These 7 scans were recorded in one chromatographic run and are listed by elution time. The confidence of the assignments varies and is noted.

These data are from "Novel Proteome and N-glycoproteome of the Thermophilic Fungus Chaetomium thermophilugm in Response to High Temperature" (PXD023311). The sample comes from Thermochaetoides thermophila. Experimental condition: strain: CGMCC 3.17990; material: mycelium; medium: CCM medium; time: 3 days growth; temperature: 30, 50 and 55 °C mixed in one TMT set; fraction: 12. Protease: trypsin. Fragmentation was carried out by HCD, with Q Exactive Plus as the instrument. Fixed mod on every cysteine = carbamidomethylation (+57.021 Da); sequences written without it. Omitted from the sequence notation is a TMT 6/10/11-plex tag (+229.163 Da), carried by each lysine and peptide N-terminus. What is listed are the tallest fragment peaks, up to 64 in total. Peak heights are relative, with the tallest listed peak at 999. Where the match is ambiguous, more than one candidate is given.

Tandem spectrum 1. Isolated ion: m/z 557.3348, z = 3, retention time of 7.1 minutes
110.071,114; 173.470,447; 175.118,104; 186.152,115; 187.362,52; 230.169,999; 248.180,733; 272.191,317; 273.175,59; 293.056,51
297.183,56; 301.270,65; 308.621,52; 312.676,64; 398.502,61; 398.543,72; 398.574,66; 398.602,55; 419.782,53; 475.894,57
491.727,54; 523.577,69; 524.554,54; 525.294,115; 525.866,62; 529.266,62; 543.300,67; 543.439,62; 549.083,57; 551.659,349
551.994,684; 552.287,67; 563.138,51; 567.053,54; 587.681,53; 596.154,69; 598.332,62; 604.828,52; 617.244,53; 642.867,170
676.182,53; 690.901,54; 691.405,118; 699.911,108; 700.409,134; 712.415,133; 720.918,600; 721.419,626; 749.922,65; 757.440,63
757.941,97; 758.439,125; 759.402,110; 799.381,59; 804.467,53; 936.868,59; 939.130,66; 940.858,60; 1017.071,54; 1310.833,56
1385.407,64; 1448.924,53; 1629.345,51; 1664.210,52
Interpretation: unassigned

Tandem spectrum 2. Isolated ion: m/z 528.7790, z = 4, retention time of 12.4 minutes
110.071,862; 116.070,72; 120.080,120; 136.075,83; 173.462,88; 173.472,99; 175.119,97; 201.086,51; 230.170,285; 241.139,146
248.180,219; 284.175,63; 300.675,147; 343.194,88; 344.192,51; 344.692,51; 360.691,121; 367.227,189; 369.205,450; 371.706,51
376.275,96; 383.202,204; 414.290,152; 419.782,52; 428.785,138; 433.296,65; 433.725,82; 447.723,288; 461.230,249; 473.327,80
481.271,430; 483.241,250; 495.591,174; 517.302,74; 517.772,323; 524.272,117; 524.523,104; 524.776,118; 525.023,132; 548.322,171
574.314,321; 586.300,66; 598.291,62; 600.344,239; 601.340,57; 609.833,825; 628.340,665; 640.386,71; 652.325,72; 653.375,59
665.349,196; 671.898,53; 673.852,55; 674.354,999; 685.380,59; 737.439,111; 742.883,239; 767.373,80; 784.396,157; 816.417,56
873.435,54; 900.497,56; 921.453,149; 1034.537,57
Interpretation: unidentified

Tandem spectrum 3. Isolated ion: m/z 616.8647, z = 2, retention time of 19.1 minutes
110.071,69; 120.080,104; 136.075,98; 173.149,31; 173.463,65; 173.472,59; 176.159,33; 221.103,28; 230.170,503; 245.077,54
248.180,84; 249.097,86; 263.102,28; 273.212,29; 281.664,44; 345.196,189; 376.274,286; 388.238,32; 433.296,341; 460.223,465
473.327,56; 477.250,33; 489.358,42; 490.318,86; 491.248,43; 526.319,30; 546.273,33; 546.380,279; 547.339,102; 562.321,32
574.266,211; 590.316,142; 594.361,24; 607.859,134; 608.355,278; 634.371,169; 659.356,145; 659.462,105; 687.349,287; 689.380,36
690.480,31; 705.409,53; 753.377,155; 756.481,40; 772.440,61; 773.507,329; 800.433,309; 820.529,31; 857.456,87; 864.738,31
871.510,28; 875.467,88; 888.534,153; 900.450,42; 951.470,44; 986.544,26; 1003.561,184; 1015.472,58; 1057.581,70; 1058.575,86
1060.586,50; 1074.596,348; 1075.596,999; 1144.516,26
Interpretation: DDLLNGK - 40%; or something unlisted - 60%
Interpreted peaks:
376.274: y1
433.296: y2
547.339: y3
773.507: y5
888.534: y6
345.196: b1
460.223: b2
800.433: b5
857.456: b6
756.481: y5-NH3
871.510: y6-NH3
772.440: a5
607.859: parent-H2O++
608.355: parent-NH3++
230.170: tag ion

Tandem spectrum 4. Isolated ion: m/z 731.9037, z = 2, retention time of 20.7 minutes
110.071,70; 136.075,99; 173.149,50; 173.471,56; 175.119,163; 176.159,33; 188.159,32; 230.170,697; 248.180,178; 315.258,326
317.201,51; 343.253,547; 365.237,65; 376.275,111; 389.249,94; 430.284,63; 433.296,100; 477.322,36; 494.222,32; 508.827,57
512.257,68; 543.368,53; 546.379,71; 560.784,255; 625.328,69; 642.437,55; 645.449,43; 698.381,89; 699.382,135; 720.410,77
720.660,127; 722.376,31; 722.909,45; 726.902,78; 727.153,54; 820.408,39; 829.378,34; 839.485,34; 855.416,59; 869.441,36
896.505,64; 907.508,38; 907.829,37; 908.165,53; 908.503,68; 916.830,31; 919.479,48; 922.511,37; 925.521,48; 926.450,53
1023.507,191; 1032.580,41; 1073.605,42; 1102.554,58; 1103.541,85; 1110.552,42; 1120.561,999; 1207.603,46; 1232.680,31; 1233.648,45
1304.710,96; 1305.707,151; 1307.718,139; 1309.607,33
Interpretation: LPPATESLYSR - 85%; or something unlisted - 15%
Calculated mass: 1461.8030 Da
Interpreted peaks:
175.119: y1
625.328: y5
855.416: y7
926.450: y8
1023.507: y9
512.257: y9++
1120.561: y10
560.784: y10++
343.253: b1
925.521: b7
1102.554: y10-H2O
1103.541: y10-NH3
907.508: b7-H2O
315.258: a1
136.075: imm Y
230.170: tag ion

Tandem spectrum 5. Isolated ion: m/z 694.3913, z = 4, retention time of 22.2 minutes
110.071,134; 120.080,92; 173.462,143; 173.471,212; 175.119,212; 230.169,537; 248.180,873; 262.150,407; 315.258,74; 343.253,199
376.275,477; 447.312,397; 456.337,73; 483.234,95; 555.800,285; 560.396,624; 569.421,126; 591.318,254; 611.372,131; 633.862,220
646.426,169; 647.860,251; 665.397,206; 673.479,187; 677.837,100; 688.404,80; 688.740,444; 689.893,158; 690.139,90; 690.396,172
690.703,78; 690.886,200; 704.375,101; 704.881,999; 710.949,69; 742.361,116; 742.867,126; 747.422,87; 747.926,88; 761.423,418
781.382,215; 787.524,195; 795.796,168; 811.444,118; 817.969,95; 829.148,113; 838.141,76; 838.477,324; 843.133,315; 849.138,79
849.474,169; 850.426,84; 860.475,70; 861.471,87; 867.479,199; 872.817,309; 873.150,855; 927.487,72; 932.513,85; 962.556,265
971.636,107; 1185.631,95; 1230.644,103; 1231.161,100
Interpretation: no confident match

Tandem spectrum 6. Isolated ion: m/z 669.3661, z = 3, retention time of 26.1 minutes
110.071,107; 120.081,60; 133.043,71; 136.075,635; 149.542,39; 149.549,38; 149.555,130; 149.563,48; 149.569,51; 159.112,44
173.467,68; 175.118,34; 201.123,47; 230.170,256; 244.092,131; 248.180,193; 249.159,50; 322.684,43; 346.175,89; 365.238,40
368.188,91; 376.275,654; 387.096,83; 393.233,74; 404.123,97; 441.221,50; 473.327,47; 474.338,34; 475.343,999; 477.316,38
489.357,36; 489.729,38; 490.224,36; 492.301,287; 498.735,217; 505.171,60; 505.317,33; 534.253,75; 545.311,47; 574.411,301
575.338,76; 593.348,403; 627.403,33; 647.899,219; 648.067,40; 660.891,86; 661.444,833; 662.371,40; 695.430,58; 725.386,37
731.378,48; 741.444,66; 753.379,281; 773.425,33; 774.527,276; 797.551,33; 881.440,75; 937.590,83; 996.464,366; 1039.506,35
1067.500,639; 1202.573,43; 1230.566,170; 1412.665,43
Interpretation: not identified

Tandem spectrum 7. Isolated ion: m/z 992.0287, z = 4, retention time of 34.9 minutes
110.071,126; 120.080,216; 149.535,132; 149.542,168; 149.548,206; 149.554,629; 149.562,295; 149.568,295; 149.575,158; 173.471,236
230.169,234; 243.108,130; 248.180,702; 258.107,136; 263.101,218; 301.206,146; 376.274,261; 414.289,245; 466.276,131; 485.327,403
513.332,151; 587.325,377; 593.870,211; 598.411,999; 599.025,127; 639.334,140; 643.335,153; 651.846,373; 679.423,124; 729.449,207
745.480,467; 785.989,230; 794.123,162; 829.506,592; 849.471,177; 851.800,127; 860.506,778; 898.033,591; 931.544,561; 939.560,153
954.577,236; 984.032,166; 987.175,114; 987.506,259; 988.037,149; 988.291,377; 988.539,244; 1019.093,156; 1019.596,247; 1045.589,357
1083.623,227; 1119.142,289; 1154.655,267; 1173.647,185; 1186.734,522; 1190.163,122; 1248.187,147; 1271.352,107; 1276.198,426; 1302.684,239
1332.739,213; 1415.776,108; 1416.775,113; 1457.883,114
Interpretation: unassigned